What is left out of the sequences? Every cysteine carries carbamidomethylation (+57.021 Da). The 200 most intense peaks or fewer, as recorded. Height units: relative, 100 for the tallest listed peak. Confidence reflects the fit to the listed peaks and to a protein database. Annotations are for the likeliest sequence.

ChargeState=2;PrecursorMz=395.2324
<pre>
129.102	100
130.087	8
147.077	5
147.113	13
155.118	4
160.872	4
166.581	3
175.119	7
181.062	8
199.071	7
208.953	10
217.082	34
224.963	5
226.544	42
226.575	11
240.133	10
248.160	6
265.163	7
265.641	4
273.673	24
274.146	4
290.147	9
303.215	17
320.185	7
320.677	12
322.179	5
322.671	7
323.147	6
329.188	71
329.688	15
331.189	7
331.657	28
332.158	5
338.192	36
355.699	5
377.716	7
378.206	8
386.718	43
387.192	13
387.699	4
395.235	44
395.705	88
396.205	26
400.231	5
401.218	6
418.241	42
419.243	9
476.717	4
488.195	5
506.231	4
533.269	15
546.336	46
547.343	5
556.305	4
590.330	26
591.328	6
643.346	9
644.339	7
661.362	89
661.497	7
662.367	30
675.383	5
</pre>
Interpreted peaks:
- 147.113: y_1
- 248.160: y_2
- 590.330: y_5
- 661.362: y_6
- 331.189: y_6^2
- 643.346: b_6
- 322.179: b_6^2
- 129.102: y_1-H2O
- 130.087: y_1-NH3
- 644.339: y_6-NH3
- 322.671: y_6-NH3^2
- 240.133: b_3-NH3
- 386.718: p-NH3^2
- 395.235: p^2
- 591.328: y_5+i
- 662.367: y_6+i
Match: KAGRETK [moderate, 80%]
Observed mass: 788.450 Da

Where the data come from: The sample was prepared from Fervidobacterium pennivorans DSM 9078. Sample conditions: strain: DSM 9078; genome: CP003260. Enzyme: trypsin. The measurements were made on Orbitrap Exploris 480.